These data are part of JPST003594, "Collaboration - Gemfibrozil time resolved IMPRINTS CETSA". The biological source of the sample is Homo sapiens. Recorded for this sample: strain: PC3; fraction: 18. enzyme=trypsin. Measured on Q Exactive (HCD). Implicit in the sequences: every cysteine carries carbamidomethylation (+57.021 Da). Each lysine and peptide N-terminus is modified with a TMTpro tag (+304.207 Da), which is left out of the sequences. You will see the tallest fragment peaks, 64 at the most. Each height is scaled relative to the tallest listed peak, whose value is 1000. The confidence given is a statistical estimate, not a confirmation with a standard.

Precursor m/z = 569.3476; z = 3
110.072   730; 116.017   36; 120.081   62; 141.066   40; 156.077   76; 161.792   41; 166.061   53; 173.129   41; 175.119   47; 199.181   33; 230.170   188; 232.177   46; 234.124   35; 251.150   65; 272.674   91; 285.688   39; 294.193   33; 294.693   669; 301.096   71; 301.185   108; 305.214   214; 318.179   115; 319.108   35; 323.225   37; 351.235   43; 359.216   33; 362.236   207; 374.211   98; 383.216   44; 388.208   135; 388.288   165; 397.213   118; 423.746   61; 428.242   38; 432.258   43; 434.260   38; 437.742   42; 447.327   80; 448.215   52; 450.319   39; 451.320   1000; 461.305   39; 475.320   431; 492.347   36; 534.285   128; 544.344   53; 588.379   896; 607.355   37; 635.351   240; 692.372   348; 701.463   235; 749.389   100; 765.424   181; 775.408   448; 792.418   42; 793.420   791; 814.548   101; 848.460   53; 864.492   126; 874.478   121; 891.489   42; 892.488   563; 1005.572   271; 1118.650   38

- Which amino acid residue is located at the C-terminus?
  K = lysine.

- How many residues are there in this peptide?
  10 residues in total.

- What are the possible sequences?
  GLCGTVLIHK, secure

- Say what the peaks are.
  110.07 → immonium H
251.15 → int IH
294.69 → y2++
301.10 → int CGT-H2O
305.21 → cleaved tag
319.11 → int CGT
351.24 → y3++
362.24 → b1+
447.33 → a2+
451.32 → y1+
475.32 → b2+
588.38 → y2+
607.36 → a3+
635.35 → b3+
692.37 → b4+
701.46 → y3+
765.42 → a5+
775.41 → b5-H2O+
793.42 → b5+
814.55 → y4+
864.49 → a6+
874.48 → b6-H2O+
892.49 → b6+
1005.57 → b7+
1118.65 → b8+